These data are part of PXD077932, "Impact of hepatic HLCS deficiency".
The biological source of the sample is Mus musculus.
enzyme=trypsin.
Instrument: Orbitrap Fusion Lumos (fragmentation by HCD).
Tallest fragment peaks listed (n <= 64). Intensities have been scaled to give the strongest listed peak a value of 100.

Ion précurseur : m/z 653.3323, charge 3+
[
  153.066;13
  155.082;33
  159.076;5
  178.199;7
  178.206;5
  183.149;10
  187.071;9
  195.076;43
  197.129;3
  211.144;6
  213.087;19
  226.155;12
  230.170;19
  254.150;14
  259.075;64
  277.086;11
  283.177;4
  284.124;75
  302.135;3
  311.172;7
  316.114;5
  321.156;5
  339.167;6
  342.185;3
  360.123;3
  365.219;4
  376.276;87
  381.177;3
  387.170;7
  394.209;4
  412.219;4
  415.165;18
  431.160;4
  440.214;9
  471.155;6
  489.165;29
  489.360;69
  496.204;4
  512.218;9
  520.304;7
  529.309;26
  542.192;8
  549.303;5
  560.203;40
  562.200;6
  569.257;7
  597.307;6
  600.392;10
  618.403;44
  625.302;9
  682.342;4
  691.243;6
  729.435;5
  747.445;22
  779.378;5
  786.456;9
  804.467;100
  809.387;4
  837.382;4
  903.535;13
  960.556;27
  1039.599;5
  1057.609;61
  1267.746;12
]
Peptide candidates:
#1 (ac)-SM(ox)PDAMPLPGVGEELK(tmt) (99%)
Modified residues: acetylation on the N-terminus, oxidation on M2 and a TMT 6/10/11-plex tag on K16
Molecular formula: C82[13C]4H141N18[15N]O28S2
Error: +0.6 ppm
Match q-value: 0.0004
From protein: S-adenosylhomocysteine hydrolase-like protein 1 (Ahcyl1, Q80SW1)
Location: 2-17
Species: Mus musculus
Observed mass: 1956.975 Da
Fragment ions: 155.082 = int. PG, 159.076 = int. DA-CO, 183.149 = int. PL-CO, 187.071 = int. DA, 211.144 = int. PL, 213.087 = b2-CH4SO, 230.170 = intact tag, 254.150 = int. PGV, 259.075 = b2-H2O, 277.086 = b2, 284.124 = int. PDA, 311.172 = int. PGVG, 316.114 = int. GEE, 342.185 = int. MPL, 360.123 = int. M(ox)PD, 365.219 = y4-H2O^2+, 376.276 = y1, 415.165 = int. PDAM, 431.160 = int. M(ox)PDA, 440.214 = int. PGVGE, 471.155 = b4-H2O, 489.165 = b4, 489.360 = y2, 496.204 = b5-CH4SO, 512.218 = int. PDAMP, 520.304 = y8-H2O^2+, 529.309 = y8^2+, 542.192 = b5-H2O, 560.203 = b5, 569.257 = int. PGVGEE, 600.392 = y3-H2O, 618.403 = y3, 625.302 = int. PDAMPL, 691.243 = b6, 729.435 = y4-H2O, 747.445 = y4, 786.456 = y5-H2O, 804.467 = y5, 837.382 = b8-CH4SO, 903.535 = y6, 960.556 = y7, 1039.599 = y8-H2O, 1057.609 = y8, 1267.746 = y10